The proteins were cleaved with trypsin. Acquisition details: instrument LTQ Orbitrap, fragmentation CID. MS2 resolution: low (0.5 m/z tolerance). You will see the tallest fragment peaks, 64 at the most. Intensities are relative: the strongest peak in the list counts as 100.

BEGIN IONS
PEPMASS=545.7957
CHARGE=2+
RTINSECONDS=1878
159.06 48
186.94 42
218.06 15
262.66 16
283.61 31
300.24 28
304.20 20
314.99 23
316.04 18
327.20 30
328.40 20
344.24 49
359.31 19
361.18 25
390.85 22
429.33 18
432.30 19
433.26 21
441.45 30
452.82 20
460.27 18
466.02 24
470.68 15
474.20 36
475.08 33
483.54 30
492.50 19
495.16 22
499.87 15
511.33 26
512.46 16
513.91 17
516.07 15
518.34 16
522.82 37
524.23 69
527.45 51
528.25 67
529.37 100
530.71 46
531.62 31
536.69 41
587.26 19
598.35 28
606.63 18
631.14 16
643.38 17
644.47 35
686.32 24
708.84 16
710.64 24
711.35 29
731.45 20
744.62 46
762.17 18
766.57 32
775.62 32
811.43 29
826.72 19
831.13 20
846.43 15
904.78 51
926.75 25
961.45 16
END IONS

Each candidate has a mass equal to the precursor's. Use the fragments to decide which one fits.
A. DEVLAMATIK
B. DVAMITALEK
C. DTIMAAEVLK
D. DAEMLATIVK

(D)
Count of matched b and y ions: 6 for A, 3 for B, 3 for C and 10 for D.

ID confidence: 0.95
What each peak is:
359.31: y3
460.27: y4
644.47: y6
775.62: y7
904.78: y8
429.33: b4-H2O
159.06: a2
536.69: precursor-H2O 2+